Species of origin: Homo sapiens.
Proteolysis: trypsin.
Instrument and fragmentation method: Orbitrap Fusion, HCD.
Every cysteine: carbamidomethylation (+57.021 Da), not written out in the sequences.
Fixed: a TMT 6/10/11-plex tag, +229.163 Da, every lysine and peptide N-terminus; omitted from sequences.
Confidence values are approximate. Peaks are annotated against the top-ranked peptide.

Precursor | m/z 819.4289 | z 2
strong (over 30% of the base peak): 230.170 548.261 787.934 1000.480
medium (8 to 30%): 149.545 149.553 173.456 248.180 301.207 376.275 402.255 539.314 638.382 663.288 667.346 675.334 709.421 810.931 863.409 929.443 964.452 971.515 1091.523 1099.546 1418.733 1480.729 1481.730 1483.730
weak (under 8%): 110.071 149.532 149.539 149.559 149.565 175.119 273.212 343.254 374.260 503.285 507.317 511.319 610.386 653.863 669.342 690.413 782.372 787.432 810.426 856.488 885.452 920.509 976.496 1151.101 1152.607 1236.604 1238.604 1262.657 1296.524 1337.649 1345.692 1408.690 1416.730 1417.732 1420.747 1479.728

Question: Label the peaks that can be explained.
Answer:
mz,ion
376.275,y1
507.317,y2
667.346,y3
782.372,y4
929.443,y5
1000.480,y6
1099.546,y7
1236.604,y8
1337.649,y9
301.207,b1
402.255,b2
539.314,b3
638.382,b4
709.421,b5
856.488,b6
971.515,b7
273.212,a1
374.260,a2
511.319,a3
610.386,a4
810.426,parent-H2O^2
110.071,immonium H
230.170,tag ion

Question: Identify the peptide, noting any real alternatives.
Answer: ATHVAFDCMK (confidence 99%)

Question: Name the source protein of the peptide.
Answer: 1-acyl-sn-glycerol-3-phosphate acyltransferase epsilon (AGPAT5, Q9NUQ2), residues 210 to 219.